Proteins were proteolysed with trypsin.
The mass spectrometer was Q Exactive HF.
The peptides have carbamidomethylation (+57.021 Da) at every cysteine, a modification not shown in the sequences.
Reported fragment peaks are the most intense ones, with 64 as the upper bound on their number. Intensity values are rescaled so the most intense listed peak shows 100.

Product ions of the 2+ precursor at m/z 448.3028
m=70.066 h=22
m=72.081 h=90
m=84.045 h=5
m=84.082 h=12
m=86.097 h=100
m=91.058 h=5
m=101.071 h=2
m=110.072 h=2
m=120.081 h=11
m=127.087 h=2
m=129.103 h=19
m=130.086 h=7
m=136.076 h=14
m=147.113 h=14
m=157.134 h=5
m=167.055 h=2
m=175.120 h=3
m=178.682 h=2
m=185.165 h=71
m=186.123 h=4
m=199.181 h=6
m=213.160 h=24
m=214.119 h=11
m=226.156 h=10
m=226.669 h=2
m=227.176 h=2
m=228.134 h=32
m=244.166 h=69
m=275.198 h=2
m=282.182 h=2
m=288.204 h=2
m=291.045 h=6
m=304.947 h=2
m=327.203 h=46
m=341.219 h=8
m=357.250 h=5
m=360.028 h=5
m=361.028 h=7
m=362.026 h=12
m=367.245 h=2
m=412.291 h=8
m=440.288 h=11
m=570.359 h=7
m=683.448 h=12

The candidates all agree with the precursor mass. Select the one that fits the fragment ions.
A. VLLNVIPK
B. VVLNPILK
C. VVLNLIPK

Option: A; peptide: VLLNVIPK. The b and y ions that match come to 7 for A, 1 for B and 3 for C.

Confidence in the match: 99%
Marked peaks:
ion	m/z
imm. L/I	86.097
imm. V	72.081
a2	185.165
y2	244.166
int(LNV)	327.203
int(LN)	228.134
b2	213.160
imm. P	70.066
y1-H2O	129.103
y1	147.113
imm. K-NH3	84.082
y6	683.448
b4	440.288
int(NV)	214.119
y2-H2O	226.156
int(LLN)	341.219
a4	412.291
y1-NH3	130.086
y5	570.359
int(LL-CO)	199.181
y3	357.250
int(NV-CO)	186.123
int(LL)	227.176